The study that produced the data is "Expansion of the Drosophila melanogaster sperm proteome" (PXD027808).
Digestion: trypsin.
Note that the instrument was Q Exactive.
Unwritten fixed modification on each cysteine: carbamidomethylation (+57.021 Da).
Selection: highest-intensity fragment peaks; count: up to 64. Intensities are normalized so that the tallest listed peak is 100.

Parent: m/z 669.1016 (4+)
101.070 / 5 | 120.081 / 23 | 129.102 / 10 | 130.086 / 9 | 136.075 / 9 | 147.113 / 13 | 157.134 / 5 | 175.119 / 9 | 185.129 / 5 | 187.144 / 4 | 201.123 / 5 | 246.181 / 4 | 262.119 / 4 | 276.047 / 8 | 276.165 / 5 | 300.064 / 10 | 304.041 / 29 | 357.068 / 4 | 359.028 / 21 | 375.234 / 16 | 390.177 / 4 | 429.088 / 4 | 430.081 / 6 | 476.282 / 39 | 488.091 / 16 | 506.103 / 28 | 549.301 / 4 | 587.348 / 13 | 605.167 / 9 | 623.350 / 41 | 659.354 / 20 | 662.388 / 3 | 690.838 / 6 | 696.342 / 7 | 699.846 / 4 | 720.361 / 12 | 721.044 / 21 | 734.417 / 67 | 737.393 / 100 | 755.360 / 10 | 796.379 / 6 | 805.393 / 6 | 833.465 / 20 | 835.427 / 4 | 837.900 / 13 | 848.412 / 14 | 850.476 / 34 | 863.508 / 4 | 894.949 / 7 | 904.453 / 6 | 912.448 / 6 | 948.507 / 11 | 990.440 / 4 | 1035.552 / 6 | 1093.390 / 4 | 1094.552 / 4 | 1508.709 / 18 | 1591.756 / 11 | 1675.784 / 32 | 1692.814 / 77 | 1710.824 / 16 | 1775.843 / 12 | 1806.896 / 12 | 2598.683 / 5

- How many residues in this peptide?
  The peptide has 23 residues.

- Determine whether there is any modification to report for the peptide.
  No, none.

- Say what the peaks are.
  y1 (175.119); y2 (276.165); y3 (375.234); y4 (476.282); y5 (623.350); y6 (737.393); y7 (850.476); b2 (185.129); b6 (696.342); b12^2 (690.838); b14^2 (805.393); b15 (1710.824); y6-NH3 (720.361); b14-H2O (1591.756); b14-H2O^2 (796.379); b15-H2O (1692.814); b16-NH3 (1806.896); a2 (157.134); internal TV (201.123); internal NF (262.119); immonium Q (101.070); immonium F (120.081); immonium Y (136.075)

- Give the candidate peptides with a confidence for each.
  * LANPHYKPEMQAQTTLINFTVTR, 0.99

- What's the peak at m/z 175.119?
  m/z 175.119, ion y1, the last residue (R), charge 1+.

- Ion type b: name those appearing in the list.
  b2, b6, b12, b14 and b15.

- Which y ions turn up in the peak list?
  y1, y2, y3, y4, y5, y6 and y7.